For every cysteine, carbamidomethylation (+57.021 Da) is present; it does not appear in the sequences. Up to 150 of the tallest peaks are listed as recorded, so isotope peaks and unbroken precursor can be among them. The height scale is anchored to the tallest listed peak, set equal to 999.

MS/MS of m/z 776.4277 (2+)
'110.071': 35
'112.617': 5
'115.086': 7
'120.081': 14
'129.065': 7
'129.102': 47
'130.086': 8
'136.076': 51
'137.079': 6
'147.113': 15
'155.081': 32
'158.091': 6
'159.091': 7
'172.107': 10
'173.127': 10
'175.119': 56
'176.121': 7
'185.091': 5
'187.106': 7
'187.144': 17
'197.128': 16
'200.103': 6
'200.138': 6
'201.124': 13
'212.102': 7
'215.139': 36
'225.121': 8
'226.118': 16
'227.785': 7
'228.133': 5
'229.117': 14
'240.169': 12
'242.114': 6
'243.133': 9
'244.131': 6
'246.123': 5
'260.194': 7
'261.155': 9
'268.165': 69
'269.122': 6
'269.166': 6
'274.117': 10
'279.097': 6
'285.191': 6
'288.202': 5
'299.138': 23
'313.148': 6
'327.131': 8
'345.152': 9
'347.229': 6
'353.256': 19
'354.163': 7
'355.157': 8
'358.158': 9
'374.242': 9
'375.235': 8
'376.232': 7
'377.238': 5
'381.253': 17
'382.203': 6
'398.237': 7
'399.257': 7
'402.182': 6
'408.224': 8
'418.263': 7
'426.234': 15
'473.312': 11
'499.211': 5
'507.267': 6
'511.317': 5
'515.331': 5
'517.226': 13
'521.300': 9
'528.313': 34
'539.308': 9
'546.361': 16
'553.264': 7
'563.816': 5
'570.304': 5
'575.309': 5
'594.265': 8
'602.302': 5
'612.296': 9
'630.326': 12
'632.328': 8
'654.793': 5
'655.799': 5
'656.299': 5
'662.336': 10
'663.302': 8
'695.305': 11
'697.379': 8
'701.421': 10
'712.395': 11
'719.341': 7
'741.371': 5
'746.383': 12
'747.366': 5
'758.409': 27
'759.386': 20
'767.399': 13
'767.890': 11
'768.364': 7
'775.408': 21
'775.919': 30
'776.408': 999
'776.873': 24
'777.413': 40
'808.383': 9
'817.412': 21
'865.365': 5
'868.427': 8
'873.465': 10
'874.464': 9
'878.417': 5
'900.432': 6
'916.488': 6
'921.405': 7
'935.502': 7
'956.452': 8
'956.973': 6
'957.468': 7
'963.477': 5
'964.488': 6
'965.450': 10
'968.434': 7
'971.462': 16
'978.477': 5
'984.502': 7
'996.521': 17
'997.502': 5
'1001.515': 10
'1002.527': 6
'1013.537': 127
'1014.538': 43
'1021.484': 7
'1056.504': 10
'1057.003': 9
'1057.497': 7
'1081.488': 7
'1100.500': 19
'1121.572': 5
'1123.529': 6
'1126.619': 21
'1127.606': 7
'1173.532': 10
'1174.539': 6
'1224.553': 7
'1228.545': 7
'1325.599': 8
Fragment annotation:
- 147.113: y1+
- 261.155: y2+
- 374.242: y3+
- 575.309: y5+
- 632.328: y6+
- 746.383: y7+
- 817.412: y8+
- 916.488: y9+
- 1013.537: y10+
- 507.267: y10++
- 1126.619: y11+
- 563.816: y11++
- 697.379: y14++
- 313.148: b4+
- 426.234: b5+
- 539.308: b6+
- 129.102: y1-H2O+
- 130.086: y1-NH3+
- 244.131: y2-NH3+
- 996.521: y10-NH3+
- 408.224: b5-H2O+
- 521.300: b6-H2O+
- 228.133: a3+
- 398.237: a5+
- 242.114: int SPG
- 268.165: int PGL
- 269.166: int PGL isotope
- 1014.538: y10+ isotope
Proposed peptide: ASPGLLPVANGNSLNK
Posterior probability: 0.99
Mods: none
Elemental formula: C67H114N20O22
Matched intensity: 18%
Cleavages seen: 12 of 15
Precursor neutral mass: 1550.841 Da
Order not fixed by the main ion series: A1-S2, P3-G4, N12-S13

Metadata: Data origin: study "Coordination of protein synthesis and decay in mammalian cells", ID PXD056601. Sample origin: Mus musculus. Enzymatic digestion was performed using trypsin. Acquisition details: instrument Orbitrap Exploris 480, fragmentation HCD.